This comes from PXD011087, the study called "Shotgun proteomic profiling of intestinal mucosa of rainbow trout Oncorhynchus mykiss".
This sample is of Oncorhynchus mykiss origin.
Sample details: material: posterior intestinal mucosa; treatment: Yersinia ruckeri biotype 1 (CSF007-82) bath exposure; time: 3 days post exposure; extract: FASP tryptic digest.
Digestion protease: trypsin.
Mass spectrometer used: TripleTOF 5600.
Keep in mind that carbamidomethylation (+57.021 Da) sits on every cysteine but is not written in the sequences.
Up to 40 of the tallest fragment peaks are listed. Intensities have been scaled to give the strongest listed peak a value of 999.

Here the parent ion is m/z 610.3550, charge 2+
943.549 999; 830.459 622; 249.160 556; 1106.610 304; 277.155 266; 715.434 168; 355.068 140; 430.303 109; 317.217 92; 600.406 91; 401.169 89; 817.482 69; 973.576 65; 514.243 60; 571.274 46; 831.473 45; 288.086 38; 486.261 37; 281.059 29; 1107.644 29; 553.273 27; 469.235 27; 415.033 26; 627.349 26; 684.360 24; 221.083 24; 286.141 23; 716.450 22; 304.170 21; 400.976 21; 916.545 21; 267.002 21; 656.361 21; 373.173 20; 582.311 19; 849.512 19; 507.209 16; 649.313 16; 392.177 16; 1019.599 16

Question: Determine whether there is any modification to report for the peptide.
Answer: Negative.

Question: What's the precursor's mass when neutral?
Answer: Result 1218.695 Da; calc: (m/z − 1.00728) × 2.

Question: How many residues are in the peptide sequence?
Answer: Residues: 11.

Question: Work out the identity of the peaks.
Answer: y3 +GLK (317.217), y4 +I (430.303), y6 +GL (600.406), y7 +D (715.434), y8 +D (830.459), y9 +I (943.549), y10 +Y (1106.610), b2 +IY (277.155), a2 (249.160), internal-DGL (286.141), internal-IDDG (401.169), internal-YIDD (507.209)

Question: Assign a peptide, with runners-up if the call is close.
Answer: IYIDDGLIGLK
Probability correct: 0.90